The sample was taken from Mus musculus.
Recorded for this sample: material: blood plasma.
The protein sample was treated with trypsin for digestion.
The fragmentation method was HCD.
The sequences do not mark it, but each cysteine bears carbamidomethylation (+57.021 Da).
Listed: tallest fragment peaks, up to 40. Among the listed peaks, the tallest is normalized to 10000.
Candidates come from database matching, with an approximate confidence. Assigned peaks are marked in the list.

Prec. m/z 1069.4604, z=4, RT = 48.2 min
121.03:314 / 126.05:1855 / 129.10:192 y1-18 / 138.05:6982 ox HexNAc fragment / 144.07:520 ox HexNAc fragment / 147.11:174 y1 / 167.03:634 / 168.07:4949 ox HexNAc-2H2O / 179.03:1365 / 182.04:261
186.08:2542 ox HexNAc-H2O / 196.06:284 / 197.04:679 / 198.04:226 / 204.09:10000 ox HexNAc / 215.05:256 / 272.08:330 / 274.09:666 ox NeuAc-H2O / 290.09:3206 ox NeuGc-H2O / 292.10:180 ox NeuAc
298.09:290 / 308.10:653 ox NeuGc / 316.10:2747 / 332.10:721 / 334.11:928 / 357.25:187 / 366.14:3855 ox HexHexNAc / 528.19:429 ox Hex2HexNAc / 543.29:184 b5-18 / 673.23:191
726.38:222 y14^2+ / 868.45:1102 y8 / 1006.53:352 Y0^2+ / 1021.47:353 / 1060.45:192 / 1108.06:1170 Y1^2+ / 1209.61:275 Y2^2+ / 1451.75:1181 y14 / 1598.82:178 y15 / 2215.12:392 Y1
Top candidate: VN[Glycan:HexNAc5Hex4NeuAc1NeuGc1]LSFPSAQSLPASDTHLK as its M+1 isotope [90%]
Modifications: an N-glycan of composition HexNAc5Hex4NeuAc1NeuGc1 on N2 | Elemental formula: C175H281N31O91 | Monoisotopic mass: 4272.8314 Da | Share of listed intensity explained: 77% | Backbone bonds with an ion: 4 of 18 | Protein match: Pregnancy zone protein (Pzp, Q61838) | Residues: 567-585 | Neutral mass: 4273.812 Da (M+1 peak) | Order not shown by the fragments: V1-S4, P6-L11, P12-L18